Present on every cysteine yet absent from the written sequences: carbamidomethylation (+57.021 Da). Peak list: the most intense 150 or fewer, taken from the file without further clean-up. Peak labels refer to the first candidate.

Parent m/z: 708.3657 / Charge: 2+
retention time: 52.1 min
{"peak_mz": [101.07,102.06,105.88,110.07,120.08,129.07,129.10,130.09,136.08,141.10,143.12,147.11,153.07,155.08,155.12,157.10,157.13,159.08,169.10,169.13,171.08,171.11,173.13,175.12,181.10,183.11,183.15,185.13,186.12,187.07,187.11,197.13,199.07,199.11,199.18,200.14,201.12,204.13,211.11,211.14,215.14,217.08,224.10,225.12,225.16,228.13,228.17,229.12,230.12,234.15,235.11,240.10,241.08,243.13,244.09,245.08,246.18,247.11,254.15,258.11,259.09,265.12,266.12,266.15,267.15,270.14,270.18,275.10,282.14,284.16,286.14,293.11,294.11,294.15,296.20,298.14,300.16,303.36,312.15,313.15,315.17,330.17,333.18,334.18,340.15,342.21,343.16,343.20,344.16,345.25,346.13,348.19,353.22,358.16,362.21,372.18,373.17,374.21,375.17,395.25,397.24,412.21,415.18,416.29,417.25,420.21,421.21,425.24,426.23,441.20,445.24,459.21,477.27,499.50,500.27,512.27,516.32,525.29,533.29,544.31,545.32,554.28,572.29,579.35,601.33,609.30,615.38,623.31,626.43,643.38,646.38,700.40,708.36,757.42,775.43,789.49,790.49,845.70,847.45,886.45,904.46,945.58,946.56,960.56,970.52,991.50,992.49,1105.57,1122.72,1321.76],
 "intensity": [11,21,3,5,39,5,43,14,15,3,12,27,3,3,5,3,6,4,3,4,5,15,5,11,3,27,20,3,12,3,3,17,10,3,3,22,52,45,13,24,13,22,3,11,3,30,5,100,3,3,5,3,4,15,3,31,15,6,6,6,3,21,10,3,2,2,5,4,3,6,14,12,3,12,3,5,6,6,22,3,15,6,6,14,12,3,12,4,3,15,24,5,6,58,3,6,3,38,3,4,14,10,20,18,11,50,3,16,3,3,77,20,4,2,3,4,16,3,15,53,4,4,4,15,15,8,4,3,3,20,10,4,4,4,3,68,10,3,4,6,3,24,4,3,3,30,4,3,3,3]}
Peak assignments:
y1 +K: 147.11
y2 +G: 204.13
y3 +E: 333.18
y4 +S: 420.21
y5 +I: 533.29
y6 +L: 646.38
y7 +E: 775.43
y8 +E: 904.46
y9 +S: 991.50
b2 +[Gln->pyro-Glu]-QS: 199.07
b3 +I: 312.15
b4 +I: 425.24
b5 +S: 512.27
y1-H2O: 129.10
y1-NH3: 130.09
y2-H2O: 186.12
y2-NH3: 187.11
y3-H2O: 315.17
y7-H2O: 757.42
y8-H2O: 886.45
b3-H2O: 294.15
b6-H2O: 623.31
a2: 171.08
a3: 284.16
a4: 397.24
imm Q: 101.07
imm E: 102.06
Sequence: [Gln->pyro-Glu]-QSIISEELISEGK (near certain)
Modified residues: cyclisation to pyroglutamate on the N-terminus
Explained intensity: 23%
Cleavages seen: 11 of 12
Protein: Nudix hydrolase domain-containing protein (NUDT5, A0ABI7Z1V7)
Protein positions: 15-27
Taxon: Felis catus
Order not fixed by the main ion series: Q1-S2
Probably co-isolated: LDELGVPLYAVVK, charge 2, m/z 708.41; its peaks: b2 229.12, y2 246.18, y3 345.25, b3 358.16, y4 416.29, y5 579.35, y7 789.49, y9 945.58

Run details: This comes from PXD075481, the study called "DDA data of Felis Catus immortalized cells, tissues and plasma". Species: Felis catus. Digestion protease: trypsin. Data were collected with HCD fragmentation on Q Exactive HF.